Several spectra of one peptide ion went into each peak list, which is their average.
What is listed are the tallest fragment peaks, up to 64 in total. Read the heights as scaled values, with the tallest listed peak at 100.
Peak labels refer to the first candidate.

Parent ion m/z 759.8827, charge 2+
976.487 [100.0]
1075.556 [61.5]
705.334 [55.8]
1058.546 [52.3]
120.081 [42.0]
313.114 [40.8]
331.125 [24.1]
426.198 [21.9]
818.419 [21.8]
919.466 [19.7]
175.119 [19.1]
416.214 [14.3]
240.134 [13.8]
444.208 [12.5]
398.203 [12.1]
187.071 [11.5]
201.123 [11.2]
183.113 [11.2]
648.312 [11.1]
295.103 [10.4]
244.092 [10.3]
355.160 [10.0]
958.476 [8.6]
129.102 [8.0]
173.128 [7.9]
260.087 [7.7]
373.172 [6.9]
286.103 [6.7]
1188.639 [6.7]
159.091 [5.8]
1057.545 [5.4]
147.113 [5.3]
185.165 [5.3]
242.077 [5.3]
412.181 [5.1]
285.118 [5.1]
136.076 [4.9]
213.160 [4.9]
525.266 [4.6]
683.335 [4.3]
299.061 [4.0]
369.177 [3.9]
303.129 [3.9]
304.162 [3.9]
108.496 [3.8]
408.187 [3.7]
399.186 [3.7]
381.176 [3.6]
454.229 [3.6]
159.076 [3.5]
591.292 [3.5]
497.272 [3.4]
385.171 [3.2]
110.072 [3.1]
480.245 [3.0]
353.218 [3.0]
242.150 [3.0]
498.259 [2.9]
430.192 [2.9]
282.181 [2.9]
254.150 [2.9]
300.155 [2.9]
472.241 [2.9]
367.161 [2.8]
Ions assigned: 175.119 -> y1; 304.162 -> y2; 591.292 -> y5; 648.312 -> y6; 705.334 -> y7; 818.419 -> y8; 919.466 -> y9; 976.487 -> y10; 1075.556 -> y11; 1188.639 -> y12; 187.071 -> b2; 244.092 -> b3; 331.125 -> b4; 444.208 -> b5; 958.476 -> y10-H2O; 1057.545 -> y11-H2O; 313.114 -> b4-H2O; 426.198 -> b5-H2O; 525.266 -> b6-H2O; 683.335 -> b8-H2O; 159.076 -> a2; 303.129 -> a4; 416.214 -> a5; 173.128 -> SI-CO internal; 183.113 -> SI-H2O internal; 185.165 -> IV-CO internal; 201.123 -> SI internal; 213.160 -> IV internal; 242.077 -> DGS-H2O internal; 260.087 -> DGS internal; 373.172 -> DGSI internal
Putative peptide: ADGSIVGTIGGGMVER
Confidence in the match: confident, 99%
Chemical formula: C62H107N19O23S; Explained intensity: 68%; Species: Escherichia coli

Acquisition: Sample origin: Escherichia coli. Fragmentation = HCD.